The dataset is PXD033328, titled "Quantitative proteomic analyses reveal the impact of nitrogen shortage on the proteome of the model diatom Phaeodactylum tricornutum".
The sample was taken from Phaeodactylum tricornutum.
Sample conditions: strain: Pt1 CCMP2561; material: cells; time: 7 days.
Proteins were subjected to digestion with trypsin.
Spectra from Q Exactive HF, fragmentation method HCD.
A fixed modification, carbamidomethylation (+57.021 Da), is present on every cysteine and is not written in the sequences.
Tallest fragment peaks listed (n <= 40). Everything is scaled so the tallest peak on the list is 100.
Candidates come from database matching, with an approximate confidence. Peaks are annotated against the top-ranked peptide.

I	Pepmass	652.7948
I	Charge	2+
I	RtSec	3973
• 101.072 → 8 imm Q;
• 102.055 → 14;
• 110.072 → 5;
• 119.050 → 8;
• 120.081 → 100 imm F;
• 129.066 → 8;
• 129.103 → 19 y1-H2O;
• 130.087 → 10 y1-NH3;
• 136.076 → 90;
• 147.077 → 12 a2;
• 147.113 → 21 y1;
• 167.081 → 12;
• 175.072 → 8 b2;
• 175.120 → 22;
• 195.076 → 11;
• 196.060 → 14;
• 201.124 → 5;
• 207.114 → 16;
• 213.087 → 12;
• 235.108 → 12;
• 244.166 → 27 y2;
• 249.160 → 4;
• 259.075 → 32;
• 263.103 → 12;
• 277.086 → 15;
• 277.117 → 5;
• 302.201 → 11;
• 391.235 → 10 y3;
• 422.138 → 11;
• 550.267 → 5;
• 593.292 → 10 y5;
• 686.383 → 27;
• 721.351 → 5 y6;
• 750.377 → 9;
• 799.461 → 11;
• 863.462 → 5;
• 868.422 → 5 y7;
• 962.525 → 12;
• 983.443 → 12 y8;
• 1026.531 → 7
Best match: SSFDFQSDFPK
ID confidence: confident
Intensity explained: 39%
Cleavages seen: 8 of 10
Protein match: MPN domain-containing protein (PTTT1_LOCUS44252, A0A8J9TKL9)
Position in protein: 433-443
Organism: Phaeodactylum tricornutum
Measured neutral mass: 1303.575 Da
Residues the ladder does not order: S7-D8